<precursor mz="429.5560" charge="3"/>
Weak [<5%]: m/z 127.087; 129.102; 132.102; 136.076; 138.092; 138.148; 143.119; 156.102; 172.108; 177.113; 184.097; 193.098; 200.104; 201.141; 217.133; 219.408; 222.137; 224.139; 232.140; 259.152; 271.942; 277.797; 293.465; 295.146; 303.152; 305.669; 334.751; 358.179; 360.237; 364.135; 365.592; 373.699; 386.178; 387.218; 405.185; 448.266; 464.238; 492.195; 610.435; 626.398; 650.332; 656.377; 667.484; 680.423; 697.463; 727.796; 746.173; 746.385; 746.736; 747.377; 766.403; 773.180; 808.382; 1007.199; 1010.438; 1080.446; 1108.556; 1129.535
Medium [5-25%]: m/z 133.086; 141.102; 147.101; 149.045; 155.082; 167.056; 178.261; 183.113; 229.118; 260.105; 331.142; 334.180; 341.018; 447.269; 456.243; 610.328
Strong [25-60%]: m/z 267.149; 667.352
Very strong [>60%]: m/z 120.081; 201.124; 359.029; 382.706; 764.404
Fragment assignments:
201.124	a2
382.706	y7^2+
120.081	imm(F)
764.404	y7
667.352	y6
267.149	FF-CO internal
447.269	y4
610.328	y5
155.082	PG internal
229.118	b2
334.180	y6^2+
456.243	y8^2+
295.146	FF internal
136.076	imm(Y)
360.237	y3
232.140	y2
747.377	y7-NH3
224.139	y4^2+
305.669	y5^2+
358.179	b3-H2O
650.332	y6-NH3
746.385	y7-H2O
373.699	y7-H2O^2+
172.108	y3-NH3^2+
127.087	PG-CO internal
Candidate sequences:
1. DLFFPGYSKGR [0.99]
Matched intensity: 65%
Protein's organism: Homo sapiens
Precursor neutral mass: 1285.646 Da
Residues whose order the peaks leave open: D1-L2, G10-R11

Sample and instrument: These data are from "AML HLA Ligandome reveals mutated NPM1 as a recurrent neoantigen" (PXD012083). Taxon: Homo sapiens. The sample: clinical group: acute myeloid leukemia; extract: HLA-bound peptides (immunoprecipitation). The experiment did not involve protease digestion of the sample. The technique used to fragment the peptides was HCD.